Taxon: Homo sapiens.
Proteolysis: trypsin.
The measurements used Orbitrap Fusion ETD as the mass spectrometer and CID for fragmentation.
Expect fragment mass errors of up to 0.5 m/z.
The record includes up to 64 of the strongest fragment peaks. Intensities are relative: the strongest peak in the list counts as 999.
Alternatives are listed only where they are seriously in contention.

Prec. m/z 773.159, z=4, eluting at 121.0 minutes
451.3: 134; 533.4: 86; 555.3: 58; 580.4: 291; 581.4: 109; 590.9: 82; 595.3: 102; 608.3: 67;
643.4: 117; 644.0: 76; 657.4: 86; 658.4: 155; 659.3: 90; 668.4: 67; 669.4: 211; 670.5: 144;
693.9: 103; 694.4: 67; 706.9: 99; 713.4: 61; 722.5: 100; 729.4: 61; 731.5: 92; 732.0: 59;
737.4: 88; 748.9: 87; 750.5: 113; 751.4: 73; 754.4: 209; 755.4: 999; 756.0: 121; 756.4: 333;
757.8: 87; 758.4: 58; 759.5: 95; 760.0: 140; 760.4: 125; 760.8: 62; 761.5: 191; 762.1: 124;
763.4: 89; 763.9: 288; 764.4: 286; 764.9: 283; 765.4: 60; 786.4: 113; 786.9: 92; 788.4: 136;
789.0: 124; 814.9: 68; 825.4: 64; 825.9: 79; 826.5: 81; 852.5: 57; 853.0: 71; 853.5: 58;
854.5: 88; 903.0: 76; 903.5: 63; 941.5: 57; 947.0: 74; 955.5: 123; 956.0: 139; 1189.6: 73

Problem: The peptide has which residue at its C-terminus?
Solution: Lysine (K)

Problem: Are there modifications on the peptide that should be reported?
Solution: Yes, it carries an iTRAQ 8-plex tag on the N-terminus and an iTRAQ 8-plex tag on K24.

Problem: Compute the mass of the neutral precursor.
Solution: Using (m/z − 1.00728) × 4, the mass is 3088.607 Da.

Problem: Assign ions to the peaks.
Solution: 451.3: y1, 580.4: y2, 590.9: y8²⁺, 731.5: y11²⁺, 760.0: y12²⁺, 788.4: y13²⁺, 852.5: y14²⁺, 903.0: y15²⁺, 668.4: b3, 755.4: b4, 854.5: b5, 941.5: b6, 786.4: b12²⁺, 814.9: b13²⁺, 955.5: b16²⁺, 737.4: b4-H2O

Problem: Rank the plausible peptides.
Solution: [+304.2054]-YLSSVSSQETQGGPLAPMTGTIEK[+304.2054] [near certain, 99%]